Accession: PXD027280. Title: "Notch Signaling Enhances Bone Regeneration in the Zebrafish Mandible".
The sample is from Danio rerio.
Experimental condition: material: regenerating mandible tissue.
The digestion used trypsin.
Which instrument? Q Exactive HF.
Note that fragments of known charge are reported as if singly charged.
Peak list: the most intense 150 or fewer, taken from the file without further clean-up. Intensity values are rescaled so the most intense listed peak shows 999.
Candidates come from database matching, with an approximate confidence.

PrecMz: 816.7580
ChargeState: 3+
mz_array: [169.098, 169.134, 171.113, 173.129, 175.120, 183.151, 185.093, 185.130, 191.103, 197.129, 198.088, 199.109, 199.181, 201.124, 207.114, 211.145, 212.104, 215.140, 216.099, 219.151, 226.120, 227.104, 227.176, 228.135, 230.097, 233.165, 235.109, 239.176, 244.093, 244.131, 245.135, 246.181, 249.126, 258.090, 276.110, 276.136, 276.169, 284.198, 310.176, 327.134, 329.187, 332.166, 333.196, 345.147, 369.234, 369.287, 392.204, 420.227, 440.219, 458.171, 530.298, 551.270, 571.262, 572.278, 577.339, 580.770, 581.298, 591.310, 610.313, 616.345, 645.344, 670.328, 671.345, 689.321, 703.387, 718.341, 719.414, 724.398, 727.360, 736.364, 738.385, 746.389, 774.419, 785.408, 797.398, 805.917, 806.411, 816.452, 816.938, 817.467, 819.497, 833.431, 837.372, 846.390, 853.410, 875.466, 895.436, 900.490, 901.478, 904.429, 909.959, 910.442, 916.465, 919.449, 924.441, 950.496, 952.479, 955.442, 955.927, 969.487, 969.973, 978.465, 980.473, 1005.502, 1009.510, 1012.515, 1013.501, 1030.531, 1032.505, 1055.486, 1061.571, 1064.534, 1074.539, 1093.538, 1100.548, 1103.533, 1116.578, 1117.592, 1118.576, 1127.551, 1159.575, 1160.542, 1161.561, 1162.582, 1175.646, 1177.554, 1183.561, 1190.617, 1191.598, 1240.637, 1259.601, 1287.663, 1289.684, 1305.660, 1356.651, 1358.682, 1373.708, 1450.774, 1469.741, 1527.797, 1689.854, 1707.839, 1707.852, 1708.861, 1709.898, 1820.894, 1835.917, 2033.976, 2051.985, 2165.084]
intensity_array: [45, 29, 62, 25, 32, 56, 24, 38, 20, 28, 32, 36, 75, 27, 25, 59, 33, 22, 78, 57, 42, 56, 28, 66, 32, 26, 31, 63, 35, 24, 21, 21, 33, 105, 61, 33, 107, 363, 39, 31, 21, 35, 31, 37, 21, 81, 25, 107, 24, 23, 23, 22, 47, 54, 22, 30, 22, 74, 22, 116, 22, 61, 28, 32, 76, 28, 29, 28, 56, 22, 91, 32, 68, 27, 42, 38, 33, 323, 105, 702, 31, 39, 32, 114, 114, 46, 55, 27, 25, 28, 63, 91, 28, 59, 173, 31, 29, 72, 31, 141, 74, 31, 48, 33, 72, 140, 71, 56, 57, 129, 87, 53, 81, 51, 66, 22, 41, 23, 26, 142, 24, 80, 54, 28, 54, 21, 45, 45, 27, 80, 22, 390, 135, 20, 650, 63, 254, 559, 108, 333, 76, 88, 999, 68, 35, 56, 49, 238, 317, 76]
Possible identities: {"LGLINTEPC[+57.0215]PLLDHTASPVSWK": 0.99}
Elemental formula: C110H174N28O33S; Theoretical neutral mass: 2447.2519 Da; Error: +0.1 ppm; Share of listed intensity explained: 40%; Backbone bonds with an ion: 16 of 21; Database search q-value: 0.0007; Species: Danio rerio; Measured neutral mass: 2447.252 Da
Explained peaks: 333.196 -> y2 | 420.227 -> y3 | 616.345 -> y5 | 703.387 -> y6 | 774.419 -> y7 | 875.466 -> y8 | 1012.515 -> y9 | 1127.551 -> y10 | 1240.637 -> y11 | 1450.774 -> y13 | 805.917 -> y14(2+) | 1707.852 -> y15 | 969.487 -> y17(2+) | 2051.985 -> y18 | 2165.084 -> y19 | 171.113 -> b2 | 284.198 -> b3 | 797.398 -> y14-17(2+) | 1689.854 -> y15-18 | 909.959 -> y16-18(2+) | 910.442 -> y16-17(2+) | 2033.976 -> y18-18 | 1074.539 -> y19-17(2+) | 1159.575 -> y21-17(2+) | 724.398 -> b7-17 | 980.473 -> b9-18 | 1190.617 -> b11-18 | 1191.598 -> b11-17 | 169.134 -> internal-PV-28 | 183.151 -> internal-PL-28 | 185.093 -> internal-SP | 197.129 -> internal-PV | 198.088 -> internal-NT-18 | 199.109 -> internal-EP-28 | 199.181 -> internal-LI-28 | 211.145 -> internal-PL | 216.099 -> internal-NT | 227.104 -> internal-EP | 227.176 -> internal-LI | 228.135 -> internal-IN | 230.097 -> internal-PC[+57.0215]-28 | 258.090 -> internal-PC[+57.0215] | 1708.861 -> y15 isotope